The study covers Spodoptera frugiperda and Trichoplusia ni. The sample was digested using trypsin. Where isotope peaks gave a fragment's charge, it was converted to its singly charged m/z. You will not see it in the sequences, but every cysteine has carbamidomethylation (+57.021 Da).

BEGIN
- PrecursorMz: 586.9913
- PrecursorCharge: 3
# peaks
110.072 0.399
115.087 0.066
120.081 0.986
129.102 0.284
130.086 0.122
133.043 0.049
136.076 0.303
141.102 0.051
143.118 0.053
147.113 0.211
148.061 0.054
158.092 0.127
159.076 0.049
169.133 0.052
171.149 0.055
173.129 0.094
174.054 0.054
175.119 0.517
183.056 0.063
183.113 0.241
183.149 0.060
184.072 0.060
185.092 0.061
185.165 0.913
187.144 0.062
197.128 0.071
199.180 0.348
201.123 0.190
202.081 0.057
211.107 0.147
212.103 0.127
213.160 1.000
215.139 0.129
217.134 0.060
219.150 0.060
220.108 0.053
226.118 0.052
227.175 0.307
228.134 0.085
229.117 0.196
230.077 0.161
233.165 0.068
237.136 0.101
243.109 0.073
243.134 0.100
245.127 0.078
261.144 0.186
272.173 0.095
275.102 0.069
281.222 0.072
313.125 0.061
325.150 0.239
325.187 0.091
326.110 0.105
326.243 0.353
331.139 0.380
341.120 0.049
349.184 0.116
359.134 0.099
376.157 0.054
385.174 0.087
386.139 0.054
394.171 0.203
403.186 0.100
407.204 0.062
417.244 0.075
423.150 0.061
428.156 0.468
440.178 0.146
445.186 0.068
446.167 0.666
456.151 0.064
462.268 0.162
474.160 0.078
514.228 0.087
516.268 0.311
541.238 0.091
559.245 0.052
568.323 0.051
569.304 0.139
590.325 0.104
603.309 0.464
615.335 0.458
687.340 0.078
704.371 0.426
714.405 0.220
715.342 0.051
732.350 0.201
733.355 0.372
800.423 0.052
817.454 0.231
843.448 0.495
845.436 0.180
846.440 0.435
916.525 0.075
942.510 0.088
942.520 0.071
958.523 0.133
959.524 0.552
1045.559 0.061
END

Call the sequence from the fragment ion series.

Converting the precursor at m/z 586.9913 (3+) to neutral mass gives 1757.952 Da.

Reading from the C-terminal end, the y series starts at water plus a proton (19.018):
y1 175.119: +156.101 = R
y3 349.184: +174.065 = a gap consistent with S + S
y4 462.268: +113.084 = L/I
y5 590.325: +128.057 = Q
y6 704.371: +114.046 = N
y7 817.454: +113.083 = L/I
y8 916.525: +99.071 = V
y9 1045.559: +129.034 = E
Beyond the last y ion, up to the whole peptide (MH+): 713.40 = a stretch of undetermined residues

b ions read from the N-terminal end; the starting point is a proton (1.007):
b ion 403.186: +402.179 = a stretch of undetermined residues
b ion 516.268: +113.082 = L/I
b ion 615.335: +99.067 = V
b ion 714.405: +99.070 = V
b ion 843.448: +129.043 = E
b ion 942.520: +99.072 = V

Result: [gap 402.179]LVVEVLNQL[gap 174.065]R, incomplete where a mass is shown. Read L as L or I.

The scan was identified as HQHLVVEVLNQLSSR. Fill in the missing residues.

402.179 Da is HQH, whose residues add up to 402.176.
174.065 Da is SS, whose residues add up to 174.064.
The peptide's calculated mass is 1757.954 Da.

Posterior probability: 0.99
Ion assignments: 110.072 (immonium H), 158.092 (y1-NH3), 175.119 (y1), 245.127 (y2-NH3), 349.184 (y3), 385.174 (b3-H2O), 403.186 (b3), 462.268 (y4), 516.268 (b4), 590.325 (y5), 615.335 (b5), 687.340 (y6-NH3), 704.371 (y6), 714.405 (b6), 800.423 (y7-NH3), 817.454 (y7), 843.448 (b7), 916.525 (y8), 942.520 (b8), 1045.559 (y9)